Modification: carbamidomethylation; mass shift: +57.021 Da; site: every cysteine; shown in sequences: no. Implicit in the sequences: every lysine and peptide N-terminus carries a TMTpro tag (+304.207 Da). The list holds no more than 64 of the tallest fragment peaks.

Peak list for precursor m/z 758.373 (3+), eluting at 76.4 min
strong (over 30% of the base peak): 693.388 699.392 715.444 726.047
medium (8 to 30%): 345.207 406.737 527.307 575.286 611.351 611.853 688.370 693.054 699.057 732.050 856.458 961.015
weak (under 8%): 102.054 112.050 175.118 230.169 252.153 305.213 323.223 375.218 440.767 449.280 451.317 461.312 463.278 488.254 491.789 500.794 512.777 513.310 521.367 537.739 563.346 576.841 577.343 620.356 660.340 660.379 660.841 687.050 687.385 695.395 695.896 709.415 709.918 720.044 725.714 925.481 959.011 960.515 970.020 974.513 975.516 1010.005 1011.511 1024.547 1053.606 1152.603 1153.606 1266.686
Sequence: RPAGGS[Phospho]LGAVS[Phospho]PALSGGQAR
Posterior probability: 95%
Molecular formula: C83[13C]7H156N28[15N]2O34P2
Monoisotopic mass: 2272.1051 Da
Matched intensity: 24%
Bond coverage: 6 of 19
Measured neutral mass: 2272.097 Da
Residues whose order the peaks leave open: P2-S11, P12-A13, G16-A19
Marked peaks: 175.12 y1; 305.21 cleaved tag; 406.74 b6-H3PO4²⁺; 461.31 b1; 463.28 b7-H3PO4²⁺; 488.25 y5; 491.79 b8-H3PO4²⁺; 512.78 y11-H3PO4²⁺; 527.31 b9-H3PO4²⁺; 575.29 y6; 576.84 b10-H3PO4²⁺; 577.34 b10-H3PO4²⁺ iso1; 660.34 b11-H3PO4²⁺; 660.84 b11-H3PO4²⁺ iso1; 688.37 y7; 725.71 precursor-H3PO4³⁺; 856.46 y9; 925.48 y10-H3PO4; 1024.55 y11-H3PO4; 1053.61 b9-H3PO4; 1152.60 y13-H3PO4; 1153.61 y13-H3PO4 iso1

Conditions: Digestion of the proteins employed trypsin. The data were collected using HCD fragmentation.